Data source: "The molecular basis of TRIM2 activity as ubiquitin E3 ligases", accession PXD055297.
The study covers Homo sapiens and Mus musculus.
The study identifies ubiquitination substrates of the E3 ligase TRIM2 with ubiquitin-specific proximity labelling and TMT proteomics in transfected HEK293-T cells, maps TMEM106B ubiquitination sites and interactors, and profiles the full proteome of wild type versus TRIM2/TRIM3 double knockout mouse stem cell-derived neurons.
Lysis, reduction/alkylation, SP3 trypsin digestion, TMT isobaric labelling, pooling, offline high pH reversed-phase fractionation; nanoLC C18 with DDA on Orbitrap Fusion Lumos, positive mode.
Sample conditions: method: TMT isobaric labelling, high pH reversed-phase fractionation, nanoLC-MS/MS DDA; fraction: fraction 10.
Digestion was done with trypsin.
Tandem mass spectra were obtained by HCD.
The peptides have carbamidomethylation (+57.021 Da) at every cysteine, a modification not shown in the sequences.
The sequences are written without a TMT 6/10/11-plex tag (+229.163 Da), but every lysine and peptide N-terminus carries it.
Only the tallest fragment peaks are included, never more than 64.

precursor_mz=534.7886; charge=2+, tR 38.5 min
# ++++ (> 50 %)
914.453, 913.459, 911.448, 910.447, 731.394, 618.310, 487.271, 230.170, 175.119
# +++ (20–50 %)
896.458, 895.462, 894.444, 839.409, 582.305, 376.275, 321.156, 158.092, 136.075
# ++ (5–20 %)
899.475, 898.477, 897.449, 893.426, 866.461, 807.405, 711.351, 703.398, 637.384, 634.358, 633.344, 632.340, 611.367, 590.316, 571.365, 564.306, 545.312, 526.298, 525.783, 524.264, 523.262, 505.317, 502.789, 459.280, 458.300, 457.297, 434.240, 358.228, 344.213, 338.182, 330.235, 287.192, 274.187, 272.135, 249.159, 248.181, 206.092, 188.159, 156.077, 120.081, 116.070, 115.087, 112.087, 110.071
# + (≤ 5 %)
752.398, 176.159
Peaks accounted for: 175.119 = y1 +R, 338.182 = y2 +Y, 582.305 = y4 +ML, 711.351 = y5 +E, 287.192 = b1 +G, 358.228 = b2 +A, 487.271 = b3 +E, 618.310 = b4 +M, 731.394 = b5 +L, 158.092 = y1-NH3, 321.156 = y2-NH3, 434.240 = y3-NH3, 330.235 = a2, 459.280 = a3, 590.316 = a4, 703.398 = a5, 525.783 = prec-H2O^2, 112.087 = Imm-R-NH3, 136.075 = Imm-Y, 230.170 = tag ion
Assignment: GAEMLYR (0.98)
Formula: C44[13C]4H78N11[15N]O13S | Theoretical neutral mass: 1067.5637 Da | Precursor mass error: -0.9 ppm | Explained intensity: 47% | Neutral mass: 1067.563 Da | Termini: one end was not made by the enzyme | Residues whose order the peaks leave open: none